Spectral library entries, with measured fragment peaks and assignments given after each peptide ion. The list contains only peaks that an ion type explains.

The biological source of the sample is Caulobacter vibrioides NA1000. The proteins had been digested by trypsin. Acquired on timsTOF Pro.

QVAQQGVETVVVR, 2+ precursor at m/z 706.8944
282.1435	72	b3-NH3
299.1714	217	b3
328.1585	78	int(AQQ)
373.2523	240	y3
409.2201	79	b4-H2O
410.2037	179	b4-NH3
427.2330	77	b4
472.3230	121	y4
493.7772	64	y9^2
537.2697	62	b5-H2O
538.2680	215	b5-NH3
548.8098	213	y10-H2O^2
549.2981	132	y10-NH3^2
555.2927	145	b5
557.8100	68	y10^2
573.3702	355	y5
584.8174	80	y11-NH3^2
595.2869	127	b6-NH3
702.4152	358	y6
801.4819	144	y7
858.5006	999	y8
969.5353	56	y9-NH3
986.5591	607	y9
1114.6287	169	y10
1185.6533	156	y11
1412.7783	700	precursor
Est. probability: 99%

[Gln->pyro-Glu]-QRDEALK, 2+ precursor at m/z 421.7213
245.0785	62	int(DE)
260.1967	16	y2
268.1398	33	b2
331.2305	77	y3
365.1562	25	b3-H2O
366.1390	108	b3-NH3
383.1664	265	b3
412.7122	25	precursor-H2O^2
484.2143	306	a4
495.1809	68	b4-NH3
512.2100	803	b4
555.2509	413	a5
557.2878	17	y5-H2O
566.2152	31	b5-NH3
575.3003	73	y5
583.2455	999	b5
668.3354	628	a6
696.3300	354	b6
842.4339	343	precursor
Est. probability: 99%